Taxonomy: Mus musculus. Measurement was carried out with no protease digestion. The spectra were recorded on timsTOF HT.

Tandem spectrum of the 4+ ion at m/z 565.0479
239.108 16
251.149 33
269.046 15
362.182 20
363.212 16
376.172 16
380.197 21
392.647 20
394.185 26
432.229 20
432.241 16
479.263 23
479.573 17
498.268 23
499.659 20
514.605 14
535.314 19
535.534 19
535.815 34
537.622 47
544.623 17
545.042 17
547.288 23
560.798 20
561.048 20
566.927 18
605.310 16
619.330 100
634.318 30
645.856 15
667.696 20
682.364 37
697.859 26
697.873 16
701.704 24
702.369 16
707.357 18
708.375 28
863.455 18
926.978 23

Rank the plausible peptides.
* HLEVFSPRNEGKPFPKHTH (0.99)

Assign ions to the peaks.
y3 = 394.185, y5 = 619.330, y7 = 863.455, y7^2 = 432.229, y14^3 = 544.623, b2 = 251.149, b3 = 380.197, b4 = 479.263, b10^2 = 605.310, b12^2 = 697.859, b17^3 = 667.696, y3-H2O = 376.172, b3-H2O = 362.182, precursor-NH3^4 = 560.798, internal-PRNEGK = 682.364, precursor-NH3^4 isotope = 561.048

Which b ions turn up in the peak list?
b2, b3, b4, b10, b12 and b17.